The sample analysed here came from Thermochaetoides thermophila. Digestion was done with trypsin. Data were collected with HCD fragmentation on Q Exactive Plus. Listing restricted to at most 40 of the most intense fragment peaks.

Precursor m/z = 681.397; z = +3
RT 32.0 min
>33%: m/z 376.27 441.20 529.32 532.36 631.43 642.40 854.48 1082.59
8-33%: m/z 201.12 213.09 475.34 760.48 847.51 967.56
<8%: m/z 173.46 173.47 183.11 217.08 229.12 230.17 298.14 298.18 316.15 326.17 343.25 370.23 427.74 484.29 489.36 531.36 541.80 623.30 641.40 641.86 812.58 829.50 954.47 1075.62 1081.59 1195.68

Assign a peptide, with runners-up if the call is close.
[TMT6plex]-IADIPDIDISEVGVK[TMT6plex]
Confidence in the match: 99%
Close rivals: none close

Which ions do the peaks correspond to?
376.27 = y(1), 475.34 = y(2), 532.36 = y(3), 631.43 = y(4), 760.48 = y(5), 847.51 = y(6), 1075.62 = y(8), 343.25 = b(1), 529.32 = b(3), 642.40 = b(4), 854.48 = b(6), 967.56 = b(7), 1082.59 = b(8), 1195.68 = b(9), 829.50 = y(6)-H2O, 183.11 = internal-IS-H2O, 201.12 = internal-IS, 213.09 = internal-PD, 217.08 = internal-SE, 229.12 = internal-DI, 298.14 = internal-DIS-H2O, 316.15 = internal-DIS, 326.17 = internal-DIP, 441.20 = internal-DIPD, 230.17 = intact tag